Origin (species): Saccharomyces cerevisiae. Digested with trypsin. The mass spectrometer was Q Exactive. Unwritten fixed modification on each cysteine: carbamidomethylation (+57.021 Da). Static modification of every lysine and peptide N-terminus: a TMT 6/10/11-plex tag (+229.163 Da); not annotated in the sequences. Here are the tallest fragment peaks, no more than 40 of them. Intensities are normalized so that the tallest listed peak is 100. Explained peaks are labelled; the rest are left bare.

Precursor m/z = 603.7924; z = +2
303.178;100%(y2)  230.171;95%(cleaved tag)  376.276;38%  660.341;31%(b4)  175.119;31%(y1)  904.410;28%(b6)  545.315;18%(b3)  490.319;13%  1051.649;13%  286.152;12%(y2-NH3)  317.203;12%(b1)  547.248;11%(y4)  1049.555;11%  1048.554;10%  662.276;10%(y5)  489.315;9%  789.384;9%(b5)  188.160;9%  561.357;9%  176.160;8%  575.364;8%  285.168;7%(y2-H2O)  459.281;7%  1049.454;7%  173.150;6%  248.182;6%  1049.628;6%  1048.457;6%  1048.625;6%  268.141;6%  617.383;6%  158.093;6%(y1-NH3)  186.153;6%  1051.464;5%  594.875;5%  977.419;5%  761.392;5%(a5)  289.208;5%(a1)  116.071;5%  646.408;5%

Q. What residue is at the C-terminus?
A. Arginine, symbol R.

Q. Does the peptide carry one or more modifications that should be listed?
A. No, nothing to report.

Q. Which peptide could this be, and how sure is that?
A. SLDDEDQR (confidence 0.99)

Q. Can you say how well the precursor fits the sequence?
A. The theoretical value, m/z 603.7936, yields a relative error of -2.0 ppm.

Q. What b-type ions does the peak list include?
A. b1, b3, b4, b5 and b6.

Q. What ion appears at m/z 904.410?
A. The ion at m/z 904.410 is b6, corresponding to the first 6 residues (SLDDED), charge 1+.

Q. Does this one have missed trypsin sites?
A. No missed sites.